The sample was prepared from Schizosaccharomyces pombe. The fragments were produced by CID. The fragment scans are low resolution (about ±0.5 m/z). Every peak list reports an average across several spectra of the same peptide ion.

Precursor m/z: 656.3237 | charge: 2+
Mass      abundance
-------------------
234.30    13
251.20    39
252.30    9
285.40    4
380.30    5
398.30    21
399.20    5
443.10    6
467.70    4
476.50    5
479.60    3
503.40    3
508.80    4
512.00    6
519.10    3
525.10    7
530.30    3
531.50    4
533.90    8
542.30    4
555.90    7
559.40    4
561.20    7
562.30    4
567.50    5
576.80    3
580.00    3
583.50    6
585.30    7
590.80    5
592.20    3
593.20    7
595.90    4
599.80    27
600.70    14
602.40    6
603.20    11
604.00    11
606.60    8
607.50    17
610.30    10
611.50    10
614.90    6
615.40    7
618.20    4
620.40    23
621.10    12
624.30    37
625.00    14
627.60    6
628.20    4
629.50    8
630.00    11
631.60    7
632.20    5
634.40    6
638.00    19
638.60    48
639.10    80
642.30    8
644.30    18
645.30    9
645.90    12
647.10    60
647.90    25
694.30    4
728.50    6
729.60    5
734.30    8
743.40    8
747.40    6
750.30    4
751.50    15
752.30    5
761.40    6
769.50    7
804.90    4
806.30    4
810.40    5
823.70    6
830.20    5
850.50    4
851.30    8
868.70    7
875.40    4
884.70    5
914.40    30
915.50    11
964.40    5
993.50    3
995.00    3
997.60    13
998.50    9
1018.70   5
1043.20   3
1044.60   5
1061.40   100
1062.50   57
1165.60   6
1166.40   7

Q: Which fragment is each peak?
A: 1061.40 -> y8; 647.10 -> parent-H2O++; 1062.50 -> y8 isotope; 251.20 -> b2; 914.40 -> y7; 599.80 -> y9++; 398.30 -> b3; 644.30 -> b5-H2O; 751.50 -> y6; 915.50 -> y7 isotope; 645.30 -> b5-H2O isotope; 561.20 -> b4; 1165.60 -> b9; 380.30 -> b3-H2O; 399.20 -> b3 isotope; 503.40 -> y4

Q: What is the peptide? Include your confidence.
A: LHFYTM[Oxidation]NLEK (0.99)